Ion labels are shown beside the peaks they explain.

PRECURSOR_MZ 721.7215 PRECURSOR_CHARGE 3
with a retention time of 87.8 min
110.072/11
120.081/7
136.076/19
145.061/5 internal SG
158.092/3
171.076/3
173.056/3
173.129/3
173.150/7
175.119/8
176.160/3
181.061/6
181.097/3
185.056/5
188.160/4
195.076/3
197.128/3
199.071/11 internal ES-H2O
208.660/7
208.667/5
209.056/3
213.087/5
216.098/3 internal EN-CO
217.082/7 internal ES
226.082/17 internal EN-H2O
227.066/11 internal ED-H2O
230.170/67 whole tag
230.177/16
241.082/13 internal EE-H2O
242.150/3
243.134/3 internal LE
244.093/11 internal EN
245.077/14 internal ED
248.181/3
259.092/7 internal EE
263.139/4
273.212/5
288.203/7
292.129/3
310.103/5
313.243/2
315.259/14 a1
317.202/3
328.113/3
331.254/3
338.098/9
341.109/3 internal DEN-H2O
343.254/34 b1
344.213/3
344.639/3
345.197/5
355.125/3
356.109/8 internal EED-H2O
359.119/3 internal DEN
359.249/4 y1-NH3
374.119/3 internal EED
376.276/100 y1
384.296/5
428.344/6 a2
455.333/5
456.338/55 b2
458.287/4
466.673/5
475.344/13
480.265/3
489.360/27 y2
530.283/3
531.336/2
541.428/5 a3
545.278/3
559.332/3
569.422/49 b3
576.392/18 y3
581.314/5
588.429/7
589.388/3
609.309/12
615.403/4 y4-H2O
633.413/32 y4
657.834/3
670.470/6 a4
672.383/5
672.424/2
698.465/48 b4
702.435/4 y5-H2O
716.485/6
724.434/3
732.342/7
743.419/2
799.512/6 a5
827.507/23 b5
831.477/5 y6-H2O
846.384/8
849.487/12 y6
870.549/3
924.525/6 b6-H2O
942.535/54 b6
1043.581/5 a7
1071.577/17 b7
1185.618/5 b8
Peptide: [TMT6plex]-LLLEEDENEESGSIK[TMT6plex]
Confidence in the match: 99%
Not ruled out: -
Elemental formula: C87[13C]8H157N19[15N]2O35 | Bonds covered: 13 of 14 | Protein match: DnaJ homolog subfamily C member 13 (DNAJC13, O75165) | Residues the ladder does not order: E10-S11

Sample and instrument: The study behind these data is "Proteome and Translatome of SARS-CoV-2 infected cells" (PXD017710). The biological material was derived from Homo sapiens. The digestion used trypsin. Spectra were acquired by HCD fragmentation; the instrument was Q Exactive HF.